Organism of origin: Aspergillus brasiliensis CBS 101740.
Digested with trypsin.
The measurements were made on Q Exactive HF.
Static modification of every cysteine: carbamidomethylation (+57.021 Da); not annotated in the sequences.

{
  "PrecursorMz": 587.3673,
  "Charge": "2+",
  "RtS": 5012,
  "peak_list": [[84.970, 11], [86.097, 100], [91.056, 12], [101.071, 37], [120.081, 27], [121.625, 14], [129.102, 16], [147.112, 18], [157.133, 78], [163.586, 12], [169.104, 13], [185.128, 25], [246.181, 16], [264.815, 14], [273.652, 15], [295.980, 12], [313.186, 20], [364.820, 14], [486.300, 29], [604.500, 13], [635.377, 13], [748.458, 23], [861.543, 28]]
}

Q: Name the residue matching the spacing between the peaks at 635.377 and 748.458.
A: The peaks are 113.081 apart, matching leucine or isoleucine (L/I) with residue mass 113.084.

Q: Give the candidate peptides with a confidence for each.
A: ALQLLEFLVK, probability 99%

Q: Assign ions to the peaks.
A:
- 147.112: y1 +K
- 246.181: y2 +V
- 635.377: y5 +EFL
- 748.458: y6 +L
- 861.543: y7 +L
- 185.128: b2 +AL
- 313.186: b3 +Q
- 129.102: y1-H2O
- 486.300: y8-H2O++
- 157.133: a2
- 86.097: immonium L/I
- 101.071: immonium Q
- 120.081: immonium F

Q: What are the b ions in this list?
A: b2 and b3.